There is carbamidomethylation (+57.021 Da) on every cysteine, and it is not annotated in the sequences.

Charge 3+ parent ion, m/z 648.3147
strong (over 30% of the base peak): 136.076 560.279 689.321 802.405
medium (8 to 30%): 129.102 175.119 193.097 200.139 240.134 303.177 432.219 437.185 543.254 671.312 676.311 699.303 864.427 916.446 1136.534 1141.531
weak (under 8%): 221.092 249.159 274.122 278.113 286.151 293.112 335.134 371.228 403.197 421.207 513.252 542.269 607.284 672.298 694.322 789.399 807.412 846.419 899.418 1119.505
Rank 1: EKLCYIGYNIEQEQR - firm, 99%
Modifications: only the fixed ones
Theoretical neutral mass: 1941.9255 Da
Explained intensity: 90%
Bonds covered: 11 of 14
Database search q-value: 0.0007
Measured neutral mass: 1941.922 Da
Order taken from the database: E1-L3, C4-Y5
Assignments: 136.076 (Y immonium) | 175.119 (y1) | 193.097 (internal GY-CO) | 221.092 (internal GY) | 240.134 (b2-H2O) | 274.122 (internal LC) | 278.113 (internal YN) | 286.151 (y2-NH3) | 303.177 (y2) | 335.134 (internal GYN) | 371.228 (b3) | 432.219 (y3) | 437.185 (internal LCY) | 513.252 (b4-H2O) | 542.269 (y4-H2O) | 543.254 (y4-NH3) | 560.279 (y4) | 671.312 (y5-H2O) | 672.298 (y5-NH3) | 676.311 (b5-H2O) | 689.321 (y5) | 694.322 (b5) | 789.399 (b6-H2O) | 802.405 (y6) | 807.412 (b6) | 846.419 (b7-H2O) | 864.427 (b7) | 899.418 (y7-NH3) | 916.446 (y7) | 1119.505 (y9-NH3) | 1136.534 (y9) | 1141.531 (b9)

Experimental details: The digesting enzyme was trypsin. Mass spectrometer: Orbitrap Fusion.